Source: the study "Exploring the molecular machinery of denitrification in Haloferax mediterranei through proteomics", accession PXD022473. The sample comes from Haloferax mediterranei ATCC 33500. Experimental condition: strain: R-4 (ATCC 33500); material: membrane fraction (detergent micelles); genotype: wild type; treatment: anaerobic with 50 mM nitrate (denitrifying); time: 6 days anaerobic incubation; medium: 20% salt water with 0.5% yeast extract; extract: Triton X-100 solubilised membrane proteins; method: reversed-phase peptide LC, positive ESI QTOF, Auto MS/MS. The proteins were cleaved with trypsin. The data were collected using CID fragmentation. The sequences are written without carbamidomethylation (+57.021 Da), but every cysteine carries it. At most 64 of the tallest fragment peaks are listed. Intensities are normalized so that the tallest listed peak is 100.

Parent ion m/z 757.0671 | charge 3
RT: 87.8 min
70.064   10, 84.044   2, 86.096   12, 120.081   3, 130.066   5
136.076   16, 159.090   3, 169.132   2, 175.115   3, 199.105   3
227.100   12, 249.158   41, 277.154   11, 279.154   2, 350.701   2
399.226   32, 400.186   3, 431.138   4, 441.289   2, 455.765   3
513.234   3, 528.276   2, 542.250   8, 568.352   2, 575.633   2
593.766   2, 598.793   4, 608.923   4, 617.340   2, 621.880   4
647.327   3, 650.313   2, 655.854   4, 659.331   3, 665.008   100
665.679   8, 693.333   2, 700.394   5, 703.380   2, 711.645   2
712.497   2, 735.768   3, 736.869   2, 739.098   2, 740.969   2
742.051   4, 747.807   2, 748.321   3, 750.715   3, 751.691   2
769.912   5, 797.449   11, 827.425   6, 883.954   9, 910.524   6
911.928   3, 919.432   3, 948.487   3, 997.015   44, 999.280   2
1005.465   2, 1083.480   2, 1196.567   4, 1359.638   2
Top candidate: YLPEIDLDREDIPPSLIDR
Conf.: fairly confident
Alternative assignments: none close
PTMs: none
Precursor error: +6.9 ppm
Intensity explained: 73%
Backbone bonds with an ion: 9 of 18
Source protein: AAA family ATPase (aaa, I3R764)
Taxon: Haloferax mediterranei
Observed mass: 2268.179 Da
Assigned peaks: imm P 70.064 | imm E-H2O 84.044 | imm L/I 86.096 | imm Y 136.076 | int. PE-CO 199.105 | int. PE 227.100 | a2 249.158 | b2 277.154 | y6^2+ 350.701 | y7^2+ 399.226 | y8^2+ 455.765 | y11^2+ 655.854 | y17^3+ 665.008 | y6 700.394 | b12^2+ 736.869 | y13^2+ 769.912 | y7 797.449 | y14^2+ 827.425 | y15^2+ 883.954 | y8 910.524 | y16^2+ 948.487 | y17^2+ 997.015 | b11 1359.638